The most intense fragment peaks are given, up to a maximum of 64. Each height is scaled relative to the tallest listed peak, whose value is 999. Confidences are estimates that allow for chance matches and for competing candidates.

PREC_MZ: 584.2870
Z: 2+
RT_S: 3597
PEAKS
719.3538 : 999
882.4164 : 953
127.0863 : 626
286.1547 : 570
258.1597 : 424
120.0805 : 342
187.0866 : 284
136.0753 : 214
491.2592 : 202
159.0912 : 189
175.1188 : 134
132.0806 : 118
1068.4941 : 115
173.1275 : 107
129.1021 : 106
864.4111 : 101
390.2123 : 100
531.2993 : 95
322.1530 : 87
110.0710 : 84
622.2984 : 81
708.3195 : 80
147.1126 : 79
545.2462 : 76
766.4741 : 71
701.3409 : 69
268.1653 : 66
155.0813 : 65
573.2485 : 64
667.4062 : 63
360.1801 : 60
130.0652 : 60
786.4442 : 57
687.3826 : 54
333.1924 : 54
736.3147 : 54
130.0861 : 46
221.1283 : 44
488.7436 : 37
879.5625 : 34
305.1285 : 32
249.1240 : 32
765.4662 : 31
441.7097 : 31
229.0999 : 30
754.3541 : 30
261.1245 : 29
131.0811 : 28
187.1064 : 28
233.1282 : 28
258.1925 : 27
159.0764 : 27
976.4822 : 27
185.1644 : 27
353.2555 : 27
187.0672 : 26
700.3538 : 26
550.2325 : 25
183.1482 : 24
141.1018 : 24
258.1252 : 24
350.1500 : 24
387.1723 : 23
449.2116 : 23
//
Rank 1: VWYPMTGWK
Conf.: 99%
Elemental formula: C58H78N12O12S | Precursor error: +1.0 ppm | Share of listed intensity explained: 61% | Bond coverage: 8 of 8 | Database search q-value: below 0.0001 | Neutral mass: 1166.559 Da | Residues whose order the peaks leave open: none
Fragment assignments: {"147.1126": "y1+", "333.1924": "y2+", "390.2123": "y3+", "491.2592": "y4+", "622.2984": "y5+", "719.3538": "y6+", "360.1801": "y6++", "882.4164": "y7+", "441.7097": "y7++", "1068.4941": "y8+", "286.1547": "b2+", "129.1021": "y1-H2O+", "130.0861": "y1-NH3+", "701.3409": "y6-H2O+", "864.4111": "y7-H2O+", "258.1597": "a2+", "131.0811": "int TG-CO", "159.0764": "int TG", "229.0999": "int PM", "233.1282": "int YP-CO", "261.1245": "int YP", "322.1530": "int WY-CO", "350.1500": "int WY", "573.2485": "int PMTGW", "136.0753": "imm Y", "159.0912": "imm W"}

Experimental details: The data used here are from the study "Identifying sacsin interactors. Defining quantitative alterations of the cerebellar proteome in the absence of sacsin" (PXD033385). Organisms in this study: Homo sapiens and Mus musculus. The sample: strain: C57BL/6; material: cerebellum; genotype: Sacs knockout; extract: whole tissue lysate (8 M urea); method: Orbitrap Exploris 480. Proteolytic enzyme: trypsin. Peptide fragmentation: HCD.